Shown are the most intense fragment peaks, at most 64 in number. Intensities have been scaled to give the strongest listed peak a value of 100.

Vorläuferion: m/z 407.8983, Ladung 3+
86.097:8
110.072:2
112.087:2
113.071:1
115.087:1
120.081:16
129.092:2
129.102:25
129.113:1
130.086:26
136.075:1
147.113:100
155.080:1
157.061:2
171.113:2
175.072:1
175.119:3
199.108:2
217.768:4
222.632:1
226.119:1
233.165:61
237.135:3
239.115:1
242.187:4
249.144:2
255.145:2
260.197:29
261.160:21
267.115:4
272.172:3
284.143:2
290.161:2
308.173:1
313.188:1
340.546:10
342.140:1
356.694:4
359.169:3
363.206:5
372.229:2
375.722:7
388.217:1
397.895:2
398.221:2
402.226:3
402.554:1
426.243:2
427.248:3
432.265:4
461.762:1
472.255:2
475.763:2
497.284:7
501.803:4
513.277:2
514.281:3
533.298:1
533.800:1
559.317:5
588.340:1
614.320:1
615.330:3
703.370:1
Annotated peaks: y1 at 175.12, y2 at 272.17, y4 at 497.28, y4++ at 249.14, y6++ at 375.72, y7++ at 432.27, y8+++ at 340.55, b3 at 359.17, b4 at 472.26, b6++ at 363.21, b8++ at 475.76, y2-NH3 at 255.15, y8-NH3++ at 501.80, y9-NH3++ at 559.32, b3-NH3 at 342.14, a2 at 175.07, p-NH3+++ at 402.23, L/I immonium at 86.10, R-NH3 immonium at 112.09, R immonium at 129.11
Call: SDRIPRPQPR (highly likely)
Mods: none
Molecular formula: C51H88N20O15
Calculated mass: 1220.6738 Da
Precursor mass error: -0.6 ppm
Matched intensity: 18%
Cleavages seen: 6 of 9
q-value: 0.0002
Species: Mus musculus
Observed mass: 1220.673 Da
Order not shown by the fragments: S1-D2, P5-R6, P7-Q8

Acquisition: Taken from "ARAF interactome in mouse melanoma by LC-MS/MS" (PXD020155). Origin (species): Mus musculus. Sample details: strain: NRAS-mutated mouse melanoma cells; material: cultured melanoma cells; medium: HAM F-12 with 10% fetal bovine serum; extract: anti-ARAF immunoprecipitation, on-bead tryptic digest. Protein cleavage by trypsin. The mass spectrometer used was Q Exactive HF-X, with HCD as the fragmentation method.